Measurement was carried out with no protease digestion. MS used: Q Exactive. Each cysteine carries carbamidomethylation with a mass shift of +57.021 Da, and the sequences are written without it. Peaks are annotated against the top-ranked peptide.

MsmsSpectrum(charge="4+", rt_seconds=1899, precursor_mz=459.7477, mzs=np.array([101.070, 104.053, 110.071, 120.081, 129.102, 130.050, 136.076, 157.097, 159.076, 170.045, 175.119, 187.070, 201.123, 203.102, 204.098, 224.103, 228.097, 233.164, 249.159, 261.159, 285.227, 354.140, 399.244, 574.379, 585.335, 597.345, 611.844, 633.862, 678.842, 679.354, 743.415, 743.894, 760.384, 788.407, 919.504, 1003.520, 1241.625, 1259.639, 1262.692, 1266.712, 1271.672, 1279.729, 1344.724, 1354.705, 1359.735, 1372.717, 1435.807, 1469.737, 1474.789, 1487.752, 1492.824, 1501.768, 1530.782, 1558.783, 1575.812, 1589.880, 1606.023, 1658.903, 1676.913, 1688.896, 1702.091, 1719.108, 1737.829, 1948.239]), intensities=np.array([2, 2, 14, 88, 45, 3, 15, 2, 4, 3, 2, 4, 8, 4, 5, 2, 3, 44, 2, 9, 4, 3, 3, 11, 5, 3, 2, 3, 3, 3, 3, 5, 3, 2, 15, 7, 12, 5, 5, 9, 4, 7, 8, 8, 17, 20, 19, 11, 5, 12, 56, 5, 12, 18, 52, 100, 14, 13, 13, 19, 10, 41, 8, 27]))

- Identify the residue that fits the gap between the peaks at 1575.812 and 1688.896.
  A difference of 113.084 is observed; it matches leucine or isoleucine (L/I), residue mass 113.084.

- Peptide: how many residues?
  Its length is 15 residues.

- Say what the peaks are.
  120.081 -> immonium F, 1575.812 -> y13, 233.164 -> a2, 1688.896 -> y14, 1558.783 -> y13-NH3, 1359.735 -> y11, 136.076 -> immonium Y, 110.071 -> immonium H, 261.159 -> b2, 1003.520 -> b8-NH3, 1501.768 -> b12-H2O, 204.098 -> y2, 187.070 -> y2-NH3, 354.140 -> TDH internal, 788.407 -> y13++, 611.844 -> y10++

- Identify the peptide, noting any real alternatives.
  {"FITDHIRHHAKYLNA": "near certain, 99%"}

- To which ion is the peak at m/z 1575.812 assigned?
  Identity of m/z 1575.812: y13 - the last 13 residues (TDHIRHHAKYLNA), charge 1+.

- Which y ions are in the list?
  y2, y10, y11, y13 and y14.